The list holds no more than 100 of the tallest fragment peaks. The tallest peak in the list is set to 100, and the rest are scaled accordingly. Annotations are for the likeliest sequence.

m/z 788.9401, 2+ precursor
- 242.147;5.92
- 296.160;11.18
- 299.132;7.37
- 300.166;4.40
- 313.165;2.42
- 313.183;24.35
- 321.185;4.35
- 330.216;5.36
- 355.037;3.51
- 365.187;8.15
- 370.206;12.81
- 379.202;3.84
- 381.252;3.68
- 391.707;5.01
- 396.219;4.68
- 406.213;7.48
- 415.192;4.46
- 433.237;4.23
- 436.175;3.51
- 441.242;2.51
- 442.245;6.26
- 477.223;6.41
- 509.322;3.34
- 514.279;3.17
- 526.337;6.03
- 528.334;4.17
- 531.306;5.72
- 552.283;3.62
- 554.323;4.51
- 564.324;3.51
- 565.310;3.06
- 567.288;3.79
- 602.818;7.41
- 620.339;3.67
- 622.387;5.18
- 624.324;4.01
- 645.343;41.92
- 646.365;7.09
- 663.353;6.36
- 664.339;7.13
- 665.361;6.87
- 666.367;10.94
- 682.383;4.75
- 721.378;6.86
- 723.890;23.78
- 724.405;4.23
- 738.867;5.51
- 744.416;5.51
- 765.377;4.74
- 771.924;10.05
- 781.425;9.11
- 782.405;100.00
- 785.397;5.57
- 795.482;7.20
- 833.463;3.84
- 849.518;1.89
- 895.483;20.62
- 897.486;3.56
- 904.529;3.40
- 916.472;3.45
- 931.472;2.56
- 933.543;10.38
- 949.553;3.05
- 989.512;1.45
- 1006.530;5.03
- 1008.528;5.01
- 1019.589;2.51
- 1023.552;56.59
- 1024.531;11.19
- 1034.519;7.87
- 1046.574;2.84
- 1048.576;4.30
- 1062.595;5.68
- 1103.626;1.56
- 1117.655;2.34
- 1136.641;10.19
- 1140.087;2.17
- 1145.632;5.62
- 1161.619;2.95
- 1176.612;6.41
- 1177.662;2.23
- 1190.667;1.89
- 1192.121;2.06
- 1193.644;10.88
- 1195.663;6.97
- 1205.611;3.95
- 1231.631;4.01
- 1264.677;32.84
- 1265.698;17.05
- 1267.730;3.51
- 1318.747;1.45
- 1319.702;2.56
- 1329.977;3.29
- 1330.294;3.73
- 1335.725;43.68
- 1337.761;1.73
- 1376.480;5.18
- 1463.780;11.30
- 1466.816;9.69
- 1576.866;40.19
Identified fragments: 242.15 [b2] | 296.16 [b3-NH3] | 313.18 [b3] | 370.21 [int. AGIQ] | 441.24 [b5] | 514.28 [y4-NH3] | 531.31 [y4] | 554.32 [b6] | 564.32 [b11-H2O++] | 624.32 [y11-NH3++] | 645.34 [y5] | 665.36 [b7-NH3] | 666.37 [b12++] | 682.38 [b7] | 723.89 [y13-NH3++] | 765.38 [y6-NH3] | 782.41 [y6] | 795.48 [b8] | 895.48 [y7] | 1006.53 [y8-NH3] | 1023.55 [y8] | 1046.57 [b10] | 1136.64 [y9] | 1145.63 [b11] | 1176.61 [y10-NH3] | 1193.64 [y10] | 1264.68 [y11] | 1335.73 [y12] | 1463.78 [y13] | 1576.87 [p]
Match: LQAAGIQLHNVWAR (confident, 99%)
Chemical formula: C71H113N23O18; Calculated mass: 1575.8634 Da; Backbone bonds with an ion: 12 of 13; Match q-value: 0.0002; Observed mass: 1575.866 Da; Residues the ladder does not order: A13-R14

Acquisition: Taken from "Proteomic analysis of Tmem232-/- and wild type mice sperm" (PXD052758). The biological source of the sample is Mus musculus. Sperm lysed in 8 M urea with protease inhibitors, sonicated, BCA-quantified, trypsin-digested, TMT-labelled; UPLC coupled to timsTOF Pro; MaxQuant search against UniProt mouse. Enzyme used for proteolysis: trypsin. Instrument | timsTOF Pro. Fragment m/z values are singly charged equivalents where a charge could be assigned, and as recorded otherwise.